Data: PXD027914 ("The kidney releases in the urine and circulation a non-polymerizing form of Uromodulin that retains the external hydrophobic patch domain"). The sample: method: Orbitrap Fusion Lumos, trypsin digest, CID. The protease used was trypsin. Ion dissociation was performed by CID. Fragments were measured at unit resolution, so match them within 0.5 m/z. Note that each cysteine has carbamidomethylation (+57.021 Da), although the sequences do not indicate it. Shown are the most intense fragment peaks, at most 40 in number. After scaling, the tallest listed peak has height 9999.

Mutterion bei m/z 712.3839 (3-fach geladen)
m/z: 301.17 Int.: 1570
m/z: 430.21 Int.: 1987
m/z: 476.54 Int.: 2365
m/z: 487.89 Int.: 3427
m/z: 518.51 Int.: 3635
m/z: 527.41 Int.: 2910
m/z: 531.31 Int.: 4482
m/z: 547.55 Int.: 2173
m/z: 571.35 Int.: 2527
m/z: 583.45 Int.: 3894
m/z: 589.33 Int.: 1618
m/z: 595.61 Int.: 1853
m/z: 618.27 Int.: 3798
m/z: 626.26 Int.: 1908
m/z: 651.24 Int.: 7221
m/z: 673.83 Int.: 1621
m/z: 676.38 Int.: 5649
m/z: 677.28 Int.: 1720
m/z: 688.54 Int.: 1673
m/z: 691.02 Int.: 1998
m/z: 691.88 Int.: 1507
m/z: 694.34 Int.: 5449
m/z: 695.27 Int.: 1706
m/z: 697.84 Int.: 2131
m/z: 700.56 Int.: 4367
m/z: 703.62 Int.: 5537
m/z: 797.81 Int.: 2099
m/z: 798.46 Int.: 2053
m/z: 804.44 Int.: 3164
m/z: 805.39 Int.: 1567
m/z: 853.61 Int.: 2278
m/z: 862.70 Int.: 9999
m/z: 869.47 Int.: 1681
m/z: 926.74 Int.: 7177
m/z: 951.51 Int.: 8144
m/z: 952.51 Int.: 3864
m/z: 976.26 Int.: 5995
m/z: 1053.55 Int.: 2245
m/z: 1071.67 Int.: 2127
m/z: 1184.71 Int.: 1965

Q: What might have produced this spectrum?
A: ALVKEEQATTIFQSEQGKK, probability 0.99

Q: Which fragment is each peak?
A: 527.41 b10-H2O++; 571.35 y5-H2O; 583.45 y10++; 589.33 y5; 618.27 y16+++; 651.24 y17+++; 676.38 y6; 677.28 y6 isotope; 797.81 y14++; 798.46 b7; 804.44 y7; 805.39 y7 isotope; 853.61 y15-H2O++; 862.70 y15++; 869.47 b8; 926.74 y16++; 951.51 y8; 952.51 y8 isotope; 976.26 y17++; 1053.55 b10-H2O; 1071.67 b10; 1184.71 b11

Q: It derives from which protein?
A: Solute carrier family 12 member 3 (SLC12A3, P55017), residues 811 to 829.

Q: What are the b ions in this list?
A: b7, b8, b10 and b11.